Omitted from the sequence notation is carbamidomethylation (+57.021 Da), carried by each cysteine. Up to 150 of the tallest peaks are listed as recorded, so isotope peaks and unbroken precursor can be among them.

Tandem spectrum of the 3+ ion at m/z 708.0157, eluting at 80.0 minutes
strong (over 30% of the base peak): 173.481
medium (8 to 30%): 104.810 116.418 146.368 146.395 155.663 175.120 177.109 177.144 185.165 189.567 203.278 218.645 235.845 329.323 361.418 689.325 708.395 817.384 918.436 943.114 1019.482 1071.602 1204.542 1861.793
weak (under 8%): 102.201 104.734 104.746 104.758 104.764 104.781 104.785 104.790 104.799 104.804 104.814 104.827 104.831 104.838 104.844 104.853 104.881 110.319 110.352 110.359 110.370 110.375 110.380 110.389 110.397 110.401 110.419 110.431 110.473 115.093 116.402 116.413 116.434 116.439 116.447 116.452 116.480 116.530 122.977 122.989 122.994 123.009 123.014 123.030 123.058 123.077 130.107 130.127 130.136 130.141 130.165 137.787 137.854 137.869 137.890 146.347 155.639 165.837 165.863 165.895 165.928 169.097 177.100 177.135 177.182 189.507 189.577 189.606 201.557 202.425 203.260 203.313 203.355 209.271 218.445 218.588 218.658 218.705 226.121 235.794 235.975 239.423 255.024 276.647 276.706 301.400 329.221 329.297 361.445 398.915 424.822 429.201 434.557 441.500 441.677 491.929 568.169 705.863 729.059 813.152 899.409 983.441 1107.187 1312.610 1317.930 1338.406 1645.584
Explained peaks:
175.120  y1
429.201  b4
689.325  y6
817.384  y8
918.436  y9
1019.482  y10
Candidates:
1. VAEEIIFSDVTTGAGNDIDR (highly likely, 90%)
Modifications: none; Mass error: +1.3 ppm; Intensity explained: 10%; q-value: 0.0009; Protein: ATP-dependent zinc metalloprotease FtsH (ftsH, Q72CK5); Observed mass: 2121.025 Da

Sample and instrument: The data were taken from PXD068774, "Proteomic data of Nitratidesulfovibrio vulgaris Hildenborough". Source species: Nitratidesulfovibrio vulgaris str. Hildenborough. Sample conditions: strain: Hildenborough DSM 644; material: whole cell pellet; treatment: no sulfamethoxazole; dose: 0 µM; medium: hydrogen, acetate, sulfate; time: day 31, late stationary phase; extract: tryptic digest of crude extract. Protease used: trypsin. Recorded with HCD fragmentation (instrument: Orbitrap Fusion).